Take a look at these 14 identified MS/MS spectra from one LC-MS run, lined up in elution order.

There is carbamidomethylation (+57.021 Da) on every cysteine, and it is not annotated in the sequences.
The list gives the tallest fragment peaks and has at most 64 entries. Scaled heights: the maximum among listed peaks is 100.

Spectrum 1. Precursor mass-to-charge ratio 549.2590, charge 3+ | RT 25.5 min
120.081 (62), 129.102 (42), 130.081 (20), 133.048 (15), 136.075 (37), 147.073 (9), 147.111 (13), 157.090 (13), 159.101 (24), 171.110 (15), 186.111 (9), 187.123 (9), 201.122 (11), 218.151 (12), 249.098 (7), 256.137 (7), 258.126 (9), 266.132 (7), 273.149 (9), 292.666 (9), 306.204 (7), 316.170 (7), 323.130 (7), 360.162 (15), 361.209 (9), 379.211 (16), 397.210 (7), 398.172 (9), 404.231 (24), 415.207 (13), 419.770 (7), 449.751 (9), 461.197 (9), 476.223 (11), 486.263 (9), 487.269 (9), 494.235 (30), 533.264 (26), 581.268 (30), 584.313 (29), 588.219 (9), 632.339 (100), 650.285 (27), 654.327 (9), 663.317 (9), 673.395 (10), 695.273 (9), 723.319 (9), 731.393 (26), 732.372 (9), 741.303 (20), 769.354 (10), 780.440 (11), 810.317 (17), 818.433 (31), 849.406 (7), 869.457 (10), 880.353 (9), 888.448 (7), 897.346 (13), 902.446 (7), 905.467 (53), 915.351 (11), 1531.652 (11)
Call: HQLDSCSSVVEWAK
Confidence: 0.99
Also possible: none
Error: -0.9 ppm
Fragment ions: 129.102 y1-H2O | 147.111 y1 | 201.122 y2-NH3 | 218.151 y2 | 249.098 b2-NH3 | 379.211 b3 | 404.231 y3 | 476.223 b4-H2O | 494.235 b4 | 533.264 y4 | 581.268 b5 | 632.339 y5 | 741.303 b6 | 810.317 b7-H2O | 818.433 y7 | 888.448 y8-NH3 | 897.346 b8-H2O | 905.467 y8 | 915.351 b8

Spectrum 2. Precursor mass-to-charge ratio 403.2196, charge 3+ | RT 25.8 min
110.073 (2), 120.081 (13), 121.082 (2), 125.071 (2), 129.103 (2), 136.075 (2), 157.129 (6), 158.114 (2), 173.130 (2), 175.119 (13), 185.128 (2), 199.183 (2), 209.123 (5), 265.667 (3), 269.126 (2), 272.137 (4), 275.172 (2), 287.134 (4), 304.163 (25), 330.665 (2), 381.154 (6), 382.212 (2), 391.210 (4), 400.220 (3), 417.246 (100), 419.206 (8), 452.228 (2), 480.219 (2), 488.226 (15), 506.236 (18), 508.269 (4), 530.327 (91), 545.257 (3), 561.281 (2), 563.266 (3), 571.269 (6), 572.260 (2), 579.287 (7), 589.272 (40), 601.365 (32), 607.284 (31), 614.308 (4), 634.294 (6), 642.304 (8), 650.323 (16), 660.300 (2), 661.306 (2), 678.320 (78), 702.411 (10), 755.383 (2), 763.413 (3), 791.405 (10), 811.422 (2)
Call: RDFSTAILER
Confidence: 0.99
Also possible: none
Error: +1.1 ppm
Fragment ions: 120.081 imm F | 175.119 y1 | 185.128 int. AI | 209.123 y3^2 | 265.667 y4^2 | 272.137 b2 | 287.134 y2-NH3 | 304.163 y2 | 330.665 b6-H2O^2 | 391.210 a3 | 400.220 y3-NH3 | 417.246 y3 | 419.206 b3 | 488.226 b4-H2O | 506.236 b4 | 508.269 b9-H2O^2 | 530.327 y4 | 579.287 a5 | 589.272 b5-H2O | 601.365 y5 | 607.284 b5 | 650.323 a6 | 660.300 b6-H2O | 661.306 b6-NH3 | 678.320 b6 | 702.411 y6 | 763.413 a7 | 791.405 b7

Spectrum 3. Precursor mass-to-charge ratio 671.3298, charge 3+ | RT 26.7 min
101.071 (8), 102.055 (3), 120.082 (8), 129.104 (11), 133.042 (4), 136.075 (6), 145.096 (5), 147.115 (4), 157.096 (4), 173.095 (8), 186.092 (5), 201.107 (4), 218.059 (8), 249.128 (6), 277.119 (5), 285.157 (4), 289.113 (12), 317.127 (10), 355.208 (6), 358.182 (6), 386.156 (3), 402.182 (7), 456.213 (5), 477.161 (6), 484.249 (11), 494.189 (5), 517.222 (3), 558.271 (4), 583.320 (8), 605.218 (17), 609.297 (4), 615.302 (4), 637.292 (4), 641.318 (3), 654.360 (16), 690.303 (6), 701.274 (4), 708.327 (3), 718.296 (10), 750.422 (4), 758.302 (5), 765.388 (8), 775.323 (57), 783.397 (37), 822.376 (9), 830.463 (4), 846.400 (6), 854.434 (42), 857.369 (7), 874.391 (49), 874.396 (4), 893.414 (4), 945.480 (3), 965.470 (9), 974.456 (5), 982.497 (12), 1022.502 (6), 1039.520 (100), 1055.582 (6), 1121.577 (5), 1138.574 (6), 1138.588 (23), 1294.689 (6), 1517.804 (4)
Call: CGVCQIGVVGQAEAVEHAK
Confidence: 0.99
Also possible: none
Error: +3.0 ppm
Fragment ions: 101.071 imm Q | 102.055 imm E | 129.104 y1-H2O | 133.042 a1 | 147.115 y1 | 157.096 int. GV | 218.059 b2 | 285.157 int. VGQ | 317.127 b3 | 355.208 y3 | 402.182 int. CQI | 477.161 b4 | 484.249 y4 | 583.320 y5 | 605.218 b5 | 654.360 y6 | 690.303 a6 | 701.274 b6-NH3 | 718.296 b6 | 758.302 b7-NH3 | 765.388 y7-H2O | 775.323 b7 | 783.397 y7 | 846.400 a8 | 854.434 y8 | 857.369 b8-NH3 | 874.391 b8 | 965.470 y9-NH3 | 982.497 y9 | 1022.502 y10-NH3 | 1039.520 y10 | 1121.577 y11-NH3 | 1138.588 y11 | 1294.689 y13 | 1517.804 y15-H2O

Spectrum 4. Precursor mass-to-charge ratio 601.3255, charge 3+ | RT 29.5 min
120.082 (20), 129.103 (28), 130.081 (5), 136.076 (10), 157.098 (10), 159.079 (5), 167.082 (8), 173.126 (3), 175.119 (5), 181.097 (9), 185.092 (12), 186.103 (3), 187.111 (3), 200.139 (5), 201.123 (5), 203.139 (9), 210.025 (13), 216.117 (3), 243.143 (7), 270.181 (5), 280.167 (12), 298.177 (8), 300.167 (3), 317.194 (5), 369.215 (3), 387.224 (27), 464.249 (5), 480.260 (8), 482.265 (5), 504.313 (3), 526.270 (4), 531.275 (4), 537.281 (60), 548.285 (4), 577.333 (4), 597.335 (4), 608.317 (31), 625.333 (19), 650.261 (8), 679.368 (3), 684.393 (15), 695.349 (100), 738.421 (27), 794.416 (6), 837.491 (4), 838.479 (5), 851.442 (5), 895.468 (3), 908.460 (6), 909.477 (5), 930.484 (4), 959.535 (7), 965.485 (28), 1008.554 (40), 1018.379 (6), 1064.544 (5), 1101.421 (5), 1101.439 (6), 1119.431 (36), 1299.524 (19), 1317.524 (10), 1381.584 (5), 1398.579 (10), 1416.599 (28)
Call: SFKYVIVGGGVSAGYAAR
Confidence: 0.99
Also possible: none
Error: +1.3 ppm
Fragment ions: 120.082 imm F | 129.103 int. VG-CO | 136.076 imm Y | 157.098 int. VG | 175.119 y1 | 270.181 int. IVG | 300.167 y3-NH3 | 317.194 y3 | 480.260 y4 | 526.270 b4 | 537.281 y5 | 608.317 y6 | 625.333 b5 | 695.349 y7 | 738.421 b6 | 794.416 y8 | 837.491 b7 | 851.442 y9 | 908.460 y10 | 965.485 y11 | 1008.554 b10 | 1064.544 y12

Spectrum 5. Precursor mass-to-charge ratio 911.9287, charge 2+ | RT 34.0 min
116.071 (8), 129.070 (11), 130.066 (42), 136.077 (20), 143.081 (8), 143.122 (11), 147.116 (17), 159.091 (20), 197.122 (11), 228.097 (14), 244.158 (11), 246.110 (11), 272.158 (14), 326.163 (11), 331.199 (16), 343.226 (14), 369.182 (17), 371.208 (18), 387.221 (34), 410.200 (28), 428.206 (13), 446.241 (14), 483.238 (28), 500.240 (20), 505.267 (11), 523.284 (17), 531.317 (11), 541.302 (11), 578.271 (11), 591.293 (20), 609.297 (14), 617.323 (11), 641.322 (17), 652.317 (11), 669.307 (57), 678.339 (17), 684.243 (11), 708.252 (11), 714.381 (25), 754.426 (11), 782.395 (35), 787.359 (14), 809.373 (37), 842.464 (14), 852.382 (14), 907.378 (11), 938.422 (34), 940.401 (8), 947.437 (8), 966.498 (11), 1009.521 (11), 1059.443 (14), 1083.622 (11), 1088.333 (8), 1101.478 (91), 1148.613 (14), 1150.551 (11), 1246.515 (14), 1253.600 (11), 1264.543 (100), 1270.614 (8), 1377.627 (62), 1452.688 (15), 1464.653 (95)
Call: STGISLYYEMSDESLK
Confidence: 0.99
Also possible: none
Error: +4.7 ppm
Fragment ions: 136.077 imm Y | 147.116 y1 | 228.097 b3-H2O | 246.110 b3 | 428.206 b5-H2O | 541.302 b6-H2O | 591.293 y5 | 678.339 y6 | 809.373 y7 | 938.422 y8 | 1101.478 y9 | 1246.515 y10-H2O | 1264.543 y10 | 1377.627 y11 | 1464.653 y12

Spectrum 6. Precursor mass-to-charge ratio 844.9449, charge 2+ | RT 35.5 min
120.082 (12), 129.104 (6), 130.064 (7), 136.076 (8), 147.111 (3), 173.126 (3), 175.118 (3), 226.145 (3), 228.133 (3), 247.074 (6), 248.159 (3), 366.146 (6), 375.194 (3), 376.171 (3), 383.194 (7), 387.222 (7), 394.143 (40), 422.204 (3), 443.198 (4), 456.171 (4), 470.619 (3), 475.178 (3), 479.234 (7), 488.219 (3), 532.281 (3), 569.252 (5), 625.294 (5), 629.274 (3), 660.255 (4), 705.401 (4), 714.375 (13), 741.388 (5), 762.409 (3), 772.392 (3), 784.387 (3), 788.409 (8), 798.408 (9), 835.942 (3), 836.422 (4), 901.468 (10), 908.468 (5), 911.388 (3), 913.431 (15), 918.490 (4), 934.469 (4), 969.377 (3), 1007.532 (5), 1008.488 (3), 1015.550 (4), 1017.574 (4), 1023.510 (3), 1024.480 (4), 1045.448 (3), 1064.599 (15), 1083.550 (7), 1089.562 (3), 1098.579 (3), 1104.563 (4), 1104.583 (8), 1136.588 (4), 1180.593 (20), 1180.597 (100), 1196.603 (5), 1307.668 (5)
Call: LPGNENPSTLISFATK
Confidence: 0.90
Also possible: none
Error: -1.7 ppm
Fragment ions: 120.082 imm F | 147.111 y1 | 248.159 y2 | 625.294 b6 | 788.409 y15^2 | 835.942 precursor-H2O^2 | 836.422 precursor-NH3^2 | 1023.510 b10 | 1064.599 y10 | 1136.588 b11 | 1307.668 y12

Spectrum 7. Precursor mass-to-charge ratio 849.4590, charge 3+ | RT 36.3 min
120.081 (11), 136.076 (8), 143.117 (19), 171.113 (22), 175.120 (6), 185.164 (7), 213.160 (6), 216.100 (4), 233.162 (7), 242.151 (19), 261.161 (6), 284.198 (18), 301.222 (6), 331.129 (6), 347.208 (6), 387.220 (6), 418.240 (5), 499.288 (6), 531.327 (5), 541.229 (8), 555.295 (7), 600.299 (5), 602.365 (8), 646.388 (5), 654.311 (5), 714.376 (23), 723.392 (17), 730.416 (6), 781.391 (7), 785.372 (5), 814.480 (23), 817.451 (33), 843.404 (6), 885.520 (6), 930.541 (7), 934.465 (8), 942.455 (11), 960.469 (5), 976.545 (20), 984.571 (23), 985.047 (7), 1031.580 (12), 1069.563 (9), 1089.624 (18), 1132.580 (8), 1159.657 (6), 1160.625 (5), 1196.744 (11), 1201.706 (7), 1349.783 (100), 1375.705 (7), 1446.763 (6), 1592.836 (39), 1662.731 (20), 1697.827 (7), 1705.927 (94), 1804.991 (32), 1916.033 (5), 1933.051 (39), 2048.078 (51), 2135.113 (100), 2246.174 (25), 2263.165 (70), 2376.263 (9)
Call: GLLQSDQVLFSTQGAETVEIVRR
Confidence: 0.90
Also possible: none
Error: +2.0 ppm
Fragment ions: 120.081 imm F | 143.117 a2 | 171.113 b2 | 175.120 y1 | 185.164 int. VL-CO | 213.160 int. VL | 216.100 int. QS | 242.151 int. LQ | 261.161 int. LF | 284.198 b3 | 499.288 b5 | 714.376 y13-H2O^2 | 723.392 y13^2 | 1592.836 y14 | 1705.927 y15 | 1804.991 y16 | 1916.033 y17-NH3 | 1933.051 y17 | 2048.078 y18 | 2135.113 y19 | 2263.165 y20 | 2376.263 y21

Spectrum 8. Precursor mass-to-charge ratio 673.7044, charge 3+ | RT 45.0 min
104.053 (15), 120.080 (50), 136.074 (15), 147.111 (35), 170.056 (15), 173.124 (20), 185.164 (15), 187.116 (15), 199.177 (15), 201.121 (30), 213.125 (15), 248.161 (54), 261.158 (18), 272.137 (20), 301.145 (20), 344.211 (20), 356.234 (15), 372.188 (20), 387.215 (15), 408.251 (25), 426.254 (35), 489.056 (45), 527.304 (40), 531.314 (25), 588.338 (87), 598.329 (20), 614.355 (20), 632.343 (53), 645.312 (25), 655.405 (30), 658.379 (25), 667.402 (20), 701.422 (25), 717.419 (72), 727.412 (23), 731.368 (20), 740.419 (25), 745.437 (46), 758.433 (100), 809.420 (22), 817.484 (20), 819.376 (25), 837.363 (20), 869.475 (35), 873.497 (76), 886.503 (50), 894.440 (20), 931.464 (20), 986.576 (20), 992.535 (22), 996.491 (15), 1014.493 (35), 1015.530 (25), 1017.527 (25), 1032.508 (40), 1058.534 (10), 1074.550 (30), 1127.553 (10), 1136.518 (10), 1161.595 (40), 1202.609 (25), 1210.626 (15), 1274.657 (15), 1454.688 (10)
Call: LFASNVLISGMQGLGAEIAK
Confidence: 0.99
Also possible: none
Error: +2.1 ppm
Fragment ions: 104.053 imm M | 120.080 imm F | 147.111 y1 | 201.121 y2-NH3 | 261.158 b2 | 372.188 int. ASNV | 531.314 y5 | 588.338 y6 | 632.343 b6 | 701.422 y7 | 727.412 b7-H2O | 740.419 y8-H2O | 745.437 b7 | 758.433 y8 | 869.475 y9-NH3 | 886.503 y9 | 1017.527 y10 | 1074.550 y11 | 1161.595 y12 | 1274.657 y13

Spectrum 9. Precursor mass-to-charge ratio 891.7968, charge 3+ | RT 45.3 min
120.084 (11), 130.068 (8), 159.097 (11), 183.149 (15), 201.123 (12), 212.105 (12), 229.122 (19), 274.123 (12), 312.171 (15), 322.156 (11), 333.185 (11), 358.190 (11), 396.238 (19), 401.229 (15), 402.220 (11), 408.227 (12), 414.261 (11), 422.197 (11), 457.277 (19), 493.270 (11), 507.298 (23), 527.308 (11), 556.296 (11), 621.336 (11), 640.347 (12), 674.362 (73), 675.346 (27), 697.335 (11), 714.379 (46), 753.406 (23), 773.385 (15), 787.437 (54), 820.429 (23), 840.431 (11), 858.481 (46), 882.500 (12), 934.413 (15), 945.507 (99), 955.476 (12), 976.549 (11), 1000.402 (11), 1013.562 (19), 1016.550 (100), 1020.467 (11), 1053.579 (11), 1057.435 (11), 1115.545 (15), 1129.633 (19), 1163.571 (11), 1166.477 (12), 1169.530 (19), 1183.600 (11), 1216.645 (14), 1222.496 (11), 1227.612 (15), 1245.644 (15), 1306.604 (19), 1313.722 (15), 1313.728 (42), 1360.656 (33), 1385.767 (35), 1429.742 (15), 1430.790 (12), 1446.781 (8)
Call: GGPLTVVEYSELDPSLASAINQVTGR
Confidence: 0.90
Also possible: none
Error: +1.1 ppm
Fragment ions: 201.123 int. TV | 212.105 b3 | 333.185 y3 | 408.227 b5-H2O | 507.298 b6-H2O | 674.362 y6 | 753.406 b8 | 787.437 y7 | 858.481 y8 | 945.507 y9 | 1016.550 y10 | 1129.633 y11 | 1216.645 y12 | 1227.612 b12-H2O | 1245.644 b12 | 1313.722 y13 | 1360.656 b13

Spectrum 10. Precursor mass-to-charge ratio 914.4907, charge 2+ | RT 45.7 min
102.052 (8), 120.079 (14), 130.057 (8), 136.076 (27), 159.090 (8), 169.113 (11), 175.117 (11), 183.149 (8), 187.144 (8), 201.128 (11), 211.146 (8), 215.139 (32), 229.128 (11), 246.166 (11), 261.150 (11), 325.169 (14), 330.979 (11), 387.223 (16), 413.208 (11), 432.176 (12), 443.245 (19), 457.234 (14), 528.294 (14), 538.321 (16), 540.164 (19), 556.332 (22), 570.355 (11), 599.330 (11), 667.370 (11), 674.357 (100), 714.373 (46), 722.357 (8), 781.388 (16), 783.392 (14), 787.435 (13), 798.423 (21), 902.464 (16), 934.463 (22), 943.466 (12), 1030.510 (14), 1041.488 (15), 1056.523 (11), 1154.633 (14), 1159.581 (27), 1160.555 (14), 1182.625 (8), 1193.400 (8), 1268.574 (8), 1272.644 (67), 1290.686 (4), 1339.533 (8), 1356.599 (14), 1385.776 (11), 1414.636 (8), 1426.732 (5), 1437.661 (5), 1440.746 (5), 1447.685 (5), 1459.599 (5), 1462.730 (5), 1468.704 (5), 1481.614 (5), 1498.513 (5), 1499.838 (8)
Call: TLVEILEENIPIDMAK
Confidence: 0.90
Also possible: none
Error: -1.7 ppm
Fragment ions: 187.144 a2 | 215.139 b2 | 443.245 b4 | 538.321 b5-H2O | 556.332 b5 | 674.357 y6 | 787.435 y7 | 798.423 y14-H2O^2 | 1030.510 y9 | 1154.633 b10 | 1159.581 y10 | 1272.644 y11

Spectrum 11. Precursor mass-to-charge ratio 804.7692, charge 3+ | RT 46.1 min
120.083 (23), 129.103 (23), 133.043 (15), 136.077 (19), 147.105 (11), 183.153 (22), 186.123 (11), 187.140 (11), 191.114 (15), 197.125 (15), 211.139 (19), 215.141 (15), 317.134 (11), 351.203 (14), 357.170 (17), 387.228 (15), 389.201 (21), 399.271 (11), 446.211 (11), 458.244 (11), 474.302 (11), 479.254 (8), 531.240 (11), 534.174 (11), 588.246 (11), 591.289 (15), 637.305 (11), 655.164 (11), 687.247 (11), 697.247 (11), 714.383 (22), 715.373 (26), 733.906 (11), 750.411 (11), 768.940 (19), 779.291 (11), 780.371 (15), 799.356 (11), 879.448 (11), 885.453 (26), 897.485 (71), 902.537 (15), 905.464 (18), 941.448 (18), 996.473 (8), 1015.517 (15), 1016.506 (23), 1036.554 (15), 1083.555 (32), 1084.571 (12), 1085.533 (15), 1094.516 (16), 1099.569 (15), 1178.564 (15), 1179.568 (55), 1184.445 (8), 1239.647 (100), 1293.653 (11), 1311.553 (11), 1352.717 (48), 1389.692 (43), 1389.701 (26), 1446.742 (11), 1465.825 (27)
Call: LTSSICTIAILGVGEPFHILDR
Confidence: 0.90
Also possible: none
Error: -1.0 ppm
Fragment ions: 120.083 imm F | 133.043 imm C(cam) | 187.140 a2 | 197.125 b2-H2O | 215.141 b2 | 389.201 b4 | 768.940 y14^2 | 897.485 y7 | 1083.555 y9 | 1099.569 y20^2 | 1239.647 y11 | 1352.717 y12 | 1465.825 y13

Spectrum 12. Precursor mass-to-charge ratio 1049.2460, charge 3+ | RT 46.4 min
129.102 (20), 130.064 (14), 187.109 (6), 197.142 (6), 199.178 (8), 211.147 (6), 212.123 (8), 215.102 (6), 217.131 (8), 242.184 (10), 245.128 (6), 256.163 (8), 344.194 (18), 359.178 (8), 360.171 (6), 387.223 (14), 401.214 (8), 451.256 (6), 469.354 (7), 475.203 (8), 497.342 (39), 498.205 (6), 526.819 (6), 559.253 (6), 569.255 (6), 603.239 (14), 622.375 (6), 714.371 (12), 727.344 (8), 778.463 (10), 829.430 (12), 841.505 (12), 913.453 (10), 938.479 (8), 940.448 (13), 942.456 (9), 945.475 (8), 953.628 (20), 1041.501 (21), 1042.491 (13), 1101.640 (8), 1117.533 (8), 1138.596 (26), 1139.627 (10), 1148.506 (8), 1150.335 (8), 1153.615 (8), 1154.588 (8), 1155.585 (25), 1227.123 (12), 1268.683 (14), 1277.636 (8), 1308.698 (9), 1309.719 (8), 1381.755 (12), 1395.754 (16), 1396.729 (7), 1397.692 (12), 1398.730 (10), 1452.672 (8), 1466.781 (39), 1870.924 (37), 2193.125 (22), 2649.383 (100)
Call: AALKLPVFLPLCDQLASGISLCGGTIKFR
Confidence: 0.90
Also possible: none
Error: -1.0 ppm
Fragment ions: 217.131 y3-NH3^2 | 256.163 b3 | 344.194 int. PVF | 497.342 b5 | 727.344 int. PLCDQL | 778.463 y7 | 938.479 y8 | 953.628 b9 | 1138.596 y10 | 1153.615 y21^2 | 1227.123 y22^2 | 1308.698 y12 | 1381.755 y25^2 | 1395.754 y13 | 1466.781 y14 | 2193.125 y20 | 2649.383 y24

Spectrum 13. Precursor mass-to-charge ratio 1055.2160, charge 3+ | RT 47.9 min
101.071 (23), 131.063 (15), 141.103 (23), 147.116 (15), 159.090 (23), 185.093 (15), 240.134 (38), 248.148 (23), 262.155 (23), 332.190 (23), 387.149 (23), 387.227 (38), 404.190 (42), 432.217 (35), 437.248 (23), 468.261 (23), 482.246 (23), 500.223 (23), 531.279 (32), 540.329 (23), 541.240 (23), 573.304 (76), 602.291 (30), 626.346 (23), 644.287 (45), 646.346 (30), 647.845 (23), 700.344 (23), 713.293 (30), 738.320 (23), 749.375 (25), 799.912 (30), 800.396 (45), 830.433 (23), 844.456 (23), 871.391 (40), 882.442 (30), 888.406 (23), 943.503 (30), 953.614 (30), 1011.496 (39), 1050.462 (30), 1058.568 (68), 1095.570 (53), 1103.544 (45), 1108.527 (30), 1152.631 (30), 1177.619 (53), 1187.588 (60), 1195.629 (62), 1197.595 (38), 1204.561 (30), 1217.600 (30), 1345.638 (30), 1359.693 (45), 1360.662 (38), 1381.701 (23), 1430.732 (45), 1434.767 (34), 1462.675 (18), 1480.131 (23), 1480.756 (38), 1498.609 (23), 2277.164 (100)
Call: IPVINPTTEETIGSIPAATAEDVELAVDAAR
Confidence: 0.90
Also possible: none
Error: -1.1 ppm
Fragment ions: 240.134 int. PAA | 432.217 y4 | 531.279 y5 | 799.912 y16^2 | 844.456 y8 | 943.503 y9 | 1058.568 y10 | 1177.619 b11-H2O | 1187.588 y11 | 1195.629 b11 | 1359.693 y13 | 1430.732 y14 | 1434.767 b14-H2O

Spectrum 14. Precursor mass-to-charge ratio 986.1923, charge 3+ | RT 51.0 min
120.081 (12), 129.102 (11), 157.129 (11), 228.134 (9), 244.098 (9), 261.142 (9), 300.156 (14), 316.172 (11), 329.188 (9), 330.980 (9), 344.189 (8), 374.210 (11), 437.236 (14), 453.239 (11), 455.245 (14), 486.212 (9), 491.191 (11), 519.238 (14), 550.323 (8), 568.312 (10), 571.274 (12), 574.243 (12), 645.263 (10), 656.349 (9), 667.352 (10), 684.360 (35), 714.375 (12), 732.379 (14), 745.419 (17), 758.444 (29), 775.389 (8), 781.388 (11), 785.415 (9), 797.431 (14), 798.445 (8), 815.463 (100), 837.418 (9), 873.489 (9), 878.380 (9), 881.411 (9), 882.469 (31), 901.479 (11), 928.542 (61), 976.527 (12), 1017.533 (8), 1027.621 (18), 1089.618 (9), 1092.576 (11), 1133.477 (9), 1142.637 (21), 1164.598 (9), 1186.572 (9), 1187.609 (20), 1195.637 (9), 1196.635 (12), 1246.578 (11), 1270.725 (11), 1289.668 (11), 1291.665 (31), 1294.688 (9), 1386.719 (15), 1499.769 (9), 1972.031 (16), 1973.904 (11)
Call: ALDVDAVILNTFDALDQDVIGPLSSNLK
Confidence: 0.90
Also possible: none
Error: +3.7 ppm
Fragment ions: 120.081 imm F | 129.102 y1-H2O | 300.156 b3 | 684.360 b7 | 758.444 y7 | 785.415 y15^2 | 797.431 b8 | 798.445 y8-NH3 | 815.463 y8 | 928.542 y9 | 1027.621 y10 | 1142.637 y11 | 1270.725 y12 | 1386.719 y26^2

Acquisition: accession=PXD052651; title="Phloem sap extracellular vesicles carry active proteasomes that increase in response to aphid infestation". Species sampled: Cucumis melo var. momordica. The study characterises the proteome of extracellular vesicles isolated from melon phloem sap and asks how it changes in response to aphid infestation. Vesicle samples from aphid-infested and non-infested plants were analysed; each run holds two pooled samples, with two runs per condition. Phloem sap EVs purified, processed by automated SP3 on carboxylate magnetic beads, trypsin digested; nanoLC C18 60 min gradient on TripleTOF 6600plus, data-dependent acquisition. Conditions of this sample: material: phloem sap extracellular vesicles. For digestion, trypsin was used. Spectra from TripleTOF 5600.